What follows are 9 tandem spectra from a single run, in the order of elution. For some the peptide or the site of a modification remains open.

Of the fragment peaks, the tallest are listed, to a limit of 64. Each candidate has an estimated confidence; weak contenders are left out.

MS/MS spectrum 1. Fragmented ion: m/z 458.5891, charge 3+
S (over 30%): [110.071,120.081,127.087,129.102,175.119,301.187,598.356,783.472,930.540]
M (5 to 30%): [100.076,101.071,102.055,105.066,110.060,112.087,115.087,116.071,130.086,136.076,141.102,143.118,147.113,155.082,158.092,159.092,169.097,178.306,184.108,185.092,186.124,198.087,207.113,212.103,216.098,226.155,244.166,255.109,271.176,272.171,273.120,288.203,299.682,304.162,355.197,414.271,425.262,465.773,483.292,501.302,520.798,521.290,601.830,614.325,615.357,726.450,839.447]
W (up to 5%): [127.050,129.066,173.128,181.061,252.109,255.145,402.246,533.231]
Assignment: K(+43.01)GSQFGKPSIGPK, 0.80; else (+43.01)-KGSQFGKPSIGPK, 0.10
These differ only in where the modification sits.
Annotated peaks (best match): y1 +K = 147.113, y2 +P = 244.166, y3 +G = 301.187, y4 +I = 414.271, y5 +S = 501.302, y6 +P = 598.356, y6 2+ = 299.682, y7 +K = 726.450, y8 +G = 783.472, y9 +F = 930.540, y9 2+ = 465.773, y12 2+ +GSQ = 601.830, b12 2+ = 614.325, y1-H2O = 129.102, y1-NH3 = 130.086, y2-H2O = 226.155, y5-H2O = 483.292, y10-H2O 2+ = 520.798, y10-NH3 2+ = 521.290, b2-NH3 = 212.103, internal GSQ-H2O = 255.109, internal GSQ = 273.120, internal PSIG = 355.197, immonium Q = 101.071, immonium F = 120.081

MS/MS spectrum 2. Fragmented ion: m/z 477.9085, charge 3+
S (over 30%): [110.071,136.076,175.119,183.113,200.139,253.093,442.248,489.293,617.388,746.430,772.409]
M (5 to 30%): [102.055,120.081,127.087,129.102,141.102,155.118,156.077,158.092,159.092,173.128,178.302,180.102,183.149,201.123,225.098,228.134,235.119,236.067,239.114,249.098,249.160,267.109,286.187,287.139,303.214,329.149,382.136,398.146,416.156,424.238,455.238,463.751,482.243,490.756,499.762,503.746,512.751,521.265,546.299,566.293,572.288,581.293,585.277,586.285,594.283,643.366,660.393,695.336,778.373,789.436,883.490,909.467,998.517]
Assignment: unknown

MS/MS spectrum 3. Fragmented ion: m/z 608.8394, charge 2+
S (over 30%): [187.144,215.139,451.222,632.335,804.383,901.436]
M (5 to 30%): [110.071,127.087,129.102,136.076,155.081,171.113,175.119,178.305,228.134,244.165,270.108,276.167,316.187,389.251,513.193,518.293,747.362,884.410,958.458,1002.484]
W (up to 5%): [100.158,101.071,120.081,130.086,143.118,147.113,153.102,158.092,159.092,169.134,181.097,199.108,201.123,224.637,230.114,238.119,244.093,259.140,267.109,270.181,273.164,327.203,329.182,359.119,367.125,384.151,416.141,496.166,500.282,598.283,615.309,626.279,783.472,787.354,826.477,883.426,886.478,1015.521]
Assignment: GGIVTQVK(+43.01)M(+15.99)PK, 0.35
Annotated peaks: y1 +K = 147.113, y2 +P = 244.165, b3 +GGI = 228.134, b4 +V = 327.203, b8 = 826.477, y1-H2O = 129.102, y1-NH3 = 130.086, immonium Q = 101.071

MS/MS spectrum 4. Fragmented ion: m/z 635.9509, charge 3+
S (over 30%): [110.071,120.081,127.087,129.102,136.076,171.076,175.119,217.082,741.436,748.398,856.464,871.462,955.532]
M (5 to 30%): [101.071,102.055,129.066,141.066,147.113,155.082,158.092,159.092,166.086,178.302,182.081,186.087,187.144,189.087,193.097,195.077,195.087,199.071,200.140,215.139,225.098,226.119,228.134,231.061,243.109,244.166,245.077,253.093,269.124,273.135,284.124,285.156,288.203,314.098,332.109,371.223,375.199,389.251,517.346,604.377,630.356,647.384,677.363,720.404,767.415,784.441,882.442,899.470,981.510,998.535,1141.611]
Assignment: no reliable match

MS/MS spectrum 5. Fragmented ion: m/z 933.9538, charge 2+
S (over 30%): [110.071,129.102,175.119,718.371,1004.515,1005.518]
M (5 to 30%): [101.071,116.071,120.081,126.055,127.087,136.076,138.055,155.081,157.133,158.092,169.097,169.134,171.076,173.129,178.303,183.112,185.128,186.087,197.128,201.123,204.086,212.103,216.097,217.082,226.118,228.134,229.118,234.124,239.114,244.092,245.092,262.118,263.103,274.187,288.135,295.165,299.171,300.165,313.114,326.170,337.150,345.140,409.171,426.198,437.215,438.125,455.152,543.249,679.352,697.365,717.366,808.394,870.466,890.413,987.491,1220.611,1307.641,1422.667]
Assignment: IANFDSNTPVENKFDR, 0.90
Annotated peaks: y1 +R = 175.119, y3 +FD = 437.215, y5 +NK = 679.352, y6 +E = 808.394, y8 +PV = 1004.515, b2 +IA = 185.128, b3 +N = 299.171, y1-NH3 = 158.092, y8-NH3 = 987.491, a2 = 157.133, internal PVE = 326.170, immonium F = 120.081, y8 isotope = 1005.518

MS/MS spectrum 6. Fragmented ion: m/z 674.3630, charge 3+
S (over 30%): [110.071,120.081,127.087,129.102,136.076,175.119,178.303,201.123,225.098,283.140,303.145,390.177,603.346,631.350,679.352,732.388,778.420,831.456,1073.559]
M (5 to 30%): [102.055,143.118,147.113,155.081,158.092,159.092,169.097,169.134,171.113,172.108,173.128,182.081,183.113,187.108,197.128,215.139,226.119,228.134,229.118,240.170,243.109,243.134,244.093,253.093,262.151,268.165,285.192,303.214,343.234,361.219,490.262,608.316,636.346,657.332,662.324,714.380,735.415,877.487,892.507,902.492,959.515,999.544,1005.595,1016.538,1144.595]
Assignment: ALK(+43.01)HDAVVAGGGAVELEVSR, 0.65; else (+43.01)-ALKHDAVVAGGGAVELEVSR, 0.25
These differ only in where the modification sits.
Annotated peaks (best match): y1 +R = 175.119, y2 +S = 262.151, y3 +V = 361.219, y4 +E = 490.262, y5 +L = 603.346, y6 +E = 732.388, y7 +V = 831.456, y8 +A = 902.492, y9 +G = 959.515, y10 +G = 1016.538, y11 +G = 1073.559, y12 +A = 1144.595, b5 = 608.316, b6 +A = 679.352, b7 +V = 778.420, b8 +V = 877.487, y1-NH3 = 158.092, y3-H2O 2+ = 172.108, y6-H2O = 714.380, b6-NH3 = 662.324, b14-H2O 2+ = 636.346, internal AV-CO = 143.118, internal VS-H2O = 169.097, internal AV = 171.113, internal VS = 187.108, internal VE-CO = 201.123, internal EL-CO = 215.139, internal HD-CO = 225.098, internal VAG = 228.134, internal VE = 229.118, internal AGGG = 243.109, internal EL = 243.134, internal HD = 253.093, internal LK(+43.01) = 285.192, immonium E = 102.055, immonium H = 110.071

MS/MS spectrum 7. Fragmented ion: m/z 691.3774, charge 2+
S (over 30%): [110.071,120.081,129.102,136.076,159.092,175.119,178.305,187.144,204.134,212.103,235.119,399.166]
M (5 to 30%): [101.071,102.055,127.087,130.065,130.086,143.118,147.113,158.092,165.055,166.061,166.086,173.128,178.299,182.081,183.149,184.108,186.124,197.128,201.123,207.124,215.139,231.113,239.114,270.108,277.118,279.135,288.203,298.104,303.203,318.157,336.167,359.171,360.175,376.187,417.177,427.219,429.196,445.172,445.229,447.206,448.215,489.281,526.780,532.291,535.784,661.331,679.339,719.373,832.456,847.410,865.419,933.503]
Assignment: TLPHTITEWVGK, 0.99
Annotated peaks: y1 +K = 147.113, y2 +G = 204.134, y3 +V = 303.203, y4 +W = 489.281, y6 +TE = 719.373, y7 +I = 832.456, y8 +T = 933.503, y9 2+ +H = 535.784, b2 +TL = 215.139, y1-H2O = 129.102, y1-NH3 = 130.086, y2-H2O = 186.124, y9-H2O 2+ = 526.780, b2-H2O = 197.128, b5-H2O = 532.291, a2 = 187.144, internal PHT-H2O = 318.157, internal PHT = 336.167, internal TEW-H2O = 399.166, internal TEW = 417.177, internal TITE = 445.229, internal PHTITE = 679.339, immonium E = 102.055, immonium H = 110.071, immonium W = 159.092

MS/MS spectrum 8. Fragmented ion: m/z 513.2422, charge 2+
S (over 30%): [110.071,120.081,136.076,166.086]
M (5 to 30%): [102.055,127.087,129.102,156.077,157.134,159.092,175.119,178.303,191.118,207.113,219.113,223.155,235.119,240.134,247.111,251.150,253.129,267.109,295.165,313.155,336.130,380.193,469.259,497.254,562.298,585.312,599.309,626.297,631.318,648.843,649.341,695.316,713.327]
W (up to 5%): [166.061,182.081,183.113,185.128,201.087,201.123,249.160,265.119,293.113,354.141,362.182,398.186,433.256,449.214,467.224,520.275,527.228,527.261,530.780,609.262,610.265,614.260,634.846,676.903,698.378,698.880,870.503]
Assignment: VM(+15.99)LHESFF, 0.99
Annotated peaks: y1 +F = 166.086, y2 +F = 313.155, b2 +VM(+15.99) = 247.111, b4 +LH = 497.254, b5 +E = 626.297, b6 +S = 713.327, b2-CH4SO = 183.113, b4-CH4SO = 433.256, b5-CH4SO = 562.298, b6-H2O = 695.316, a4 = 469.259, internal HES-H2O = 336.130, internal HES = 354.141, internal LHE-H2O = 362.182, internal LHE = 380.193, internal M(+15.99)LH = 398.186, internal LHES = 467.224, internal M(+15.99)LHE = 527.228, immonium E = 102.055, immonium H = 110.071, immonium F = 120.081

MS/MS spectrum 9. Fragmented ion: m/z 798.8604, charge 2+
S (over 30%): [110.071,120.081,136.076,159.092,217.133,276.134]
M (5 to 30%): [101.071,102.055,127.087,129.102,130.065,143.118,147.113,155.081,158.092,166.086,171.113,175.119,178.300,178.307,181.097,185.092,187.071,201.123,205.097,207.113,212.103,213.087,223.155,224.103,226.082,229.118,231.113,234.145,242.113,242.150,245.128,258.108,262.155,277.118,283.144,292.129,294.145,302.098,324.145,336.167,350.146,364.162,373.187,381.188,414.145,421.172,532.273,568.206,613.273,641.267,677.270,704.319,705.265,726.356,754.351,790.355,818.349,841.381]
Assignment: YQEM(+15.99)HIPGSPFQF, 0.85
Annotated peaks: y1 +F = 166.086, y2 +Q = 294.145, b2 +YQ = 292.129, b3 +E = 421.172, b4 +M(+15.99) = 568.206, b5 +H = 705.265, b6 +I = 818.349, y2-H2O = 276.134, y2-NH3 = 277.118, b5-CH4SO = 641.267, b6-CH4SO = 754.351, a5 = 677.270, prec-NH3 2+ = 790.355, internal PGS-H2O = 224.103, internal PGS = 242.113, internal PFQ = 373.187, internal EM(+15.99)H = 414.145, immonium Q = 101.071, immonium E = 102.055, immonium H = 110.071, immonium F = 120.081, immonium Y = 136.076

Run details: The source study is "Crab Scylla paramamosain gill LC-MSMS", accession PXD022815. The sample was prepared from Scylla paramamosain. Peptides were produced with trypsin as the protease. Mass spectrometer: Orbitrap Fusion Lumos. Fragmentation method: HCD.